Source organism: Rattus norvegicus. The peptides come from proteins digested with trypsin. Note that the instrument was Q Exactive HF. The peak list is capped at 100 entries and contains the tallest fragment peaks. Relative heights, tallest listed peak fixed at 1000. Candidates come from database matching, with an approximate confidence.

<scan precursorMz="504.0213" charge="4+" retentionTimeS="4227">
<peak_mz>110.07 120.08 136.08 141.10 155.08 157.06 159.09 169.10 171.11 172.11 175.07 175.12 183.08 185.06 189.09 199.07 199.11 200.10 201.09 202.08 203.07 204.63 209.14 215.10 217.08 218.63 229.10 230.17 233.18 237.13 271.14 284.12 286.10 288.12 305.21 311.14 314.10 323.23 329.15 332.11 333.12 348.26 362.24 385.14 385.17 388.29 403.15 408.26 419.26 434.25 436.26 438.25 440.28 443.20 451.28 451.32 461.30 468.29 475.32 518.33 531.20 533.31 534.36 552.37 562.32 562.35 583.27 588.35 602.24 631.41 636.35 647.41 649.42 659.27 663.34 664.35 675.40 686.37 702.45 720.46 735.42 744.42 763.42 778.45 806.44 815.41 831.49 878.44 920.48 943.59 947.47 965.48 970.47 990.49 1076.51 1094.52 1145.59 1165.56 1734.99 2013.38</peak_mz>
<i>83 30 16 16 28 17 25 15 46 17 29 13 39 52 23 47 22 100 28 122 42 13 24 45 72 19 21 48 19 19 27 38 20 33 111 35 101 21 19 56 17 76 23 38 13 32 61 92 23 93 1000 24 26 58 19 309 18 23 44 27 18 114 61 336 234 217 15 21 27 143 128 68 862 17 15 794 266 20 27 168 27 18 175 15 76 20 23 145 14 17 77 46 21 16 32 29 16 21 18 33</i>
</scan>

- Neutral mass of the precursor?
  The neutral mass is 2012.056 Da, from (m/z − 1.00728) × 4.

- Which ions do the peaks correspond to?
  - 141.10: internal AP-CO
- 169.10: internal AP
- 171.11: internal PT-CO
- 172.11: internal AQ-CO
- 175.07: internal DS-CO
- 183.08: internal EA-H2O
- 185.06: internal DS-H2O
- 189.09: internal SE-CO
- 199.07: internal SE-H2O
- 199.11: internal PT
- 200.10: internal AQ
- 201.09: internal EA
- 203.07: internal DS
- 215.10: internal VD
- 217.08: internal SE
- 229.10: internal PM
- 271.14: internal AQA
- 288.12: internal SEA
- 305.21: cleaved tag
- 311.14: internal EAQ-H2O
- 314.10: internal DSE-H2O
- 329.15: internal EAQ
- 332.11: internal DSE
- 403.15: internal DSEA
- 408.26: a1
- 436.26: b1
- 443.20: internal PMVD
- 451.32: y1
- 533.31: b2
- 534.36: y2-H2O
- 552.37: y2
- 631.41: y3-H2O
- 636.35: a3
- 649.42: y3
- 659.27: internal PMVDSE
- 664.35: b3
- 702.45: y4-H2O
- 720.46: y4
- 735.42: a4
- 763.42: b4
- 831.49: y5-NH3
- 878.44: b5
- 947.47: b6-H2O
- 965.48: b6
- 1076.51: b7-H2O
- 1094.52: b7
- 1165.56: b8

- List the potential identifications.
  [TMTpro]-MPMVDSEAQAPTK[TMTpro]
Match probability: 99%